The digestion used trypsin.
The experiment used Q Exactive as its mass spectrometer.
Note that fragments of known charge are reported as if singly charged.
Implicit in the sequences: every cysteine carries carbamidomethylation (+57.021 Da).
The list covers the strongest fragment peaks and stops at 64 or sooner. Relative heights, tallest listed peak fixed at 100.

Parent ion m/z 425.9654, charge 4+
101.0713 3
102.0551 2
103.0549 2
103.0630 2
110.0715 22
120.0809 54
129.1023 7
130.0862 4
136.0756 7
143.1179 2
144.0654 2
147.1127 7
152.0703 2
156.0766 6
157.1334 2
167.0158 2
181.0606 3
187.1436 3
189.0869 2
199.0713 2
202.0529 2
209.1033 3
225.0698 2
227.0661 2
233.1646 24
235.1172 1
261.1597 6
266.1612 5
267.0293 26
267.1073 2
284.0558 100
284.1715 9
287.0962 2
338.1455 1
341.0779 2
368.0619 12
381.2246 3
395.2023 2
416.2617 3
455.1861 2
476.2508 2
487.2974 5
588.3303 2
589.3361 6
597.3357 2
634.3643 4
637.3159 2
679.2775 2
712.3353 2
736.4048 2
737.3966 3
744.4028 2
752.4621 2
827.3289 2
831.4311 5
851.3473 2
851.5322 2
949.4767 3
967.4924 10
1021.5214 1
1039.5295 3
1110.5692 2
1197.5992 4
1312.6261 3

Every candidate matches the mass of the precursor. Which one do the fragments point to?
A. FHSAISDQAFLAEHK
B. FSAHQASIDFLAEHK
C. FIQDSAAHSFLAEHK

C, that is, FIQDSAAHSFLAEHK.

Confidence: 99%
Annotated peaks: 101.0713 = immonium Q; 102.0551 = immonium E; 110.0715 = immonium H; 120.0809 = immonium F; 129.1023 = y1-H2O; 130.0862 = y1-NH3; 147.1127 = y1; 233.1646 = a2; 261.1597 = b2; 266.1612 = y2-H2O; 284.1715 = y2; 338.1455 = internal AEH; 395.2023 = y3-H2O; 597.3357 = y5; 712.3353 = y13-NH3²⁺; 744.4028 = y6; 831.4311 = y7; 1021.5214 = y9-H2O; 1039.5295 = y9; 1110.5692 = y10; 1197.5992 = y11; 1312.6261 = y12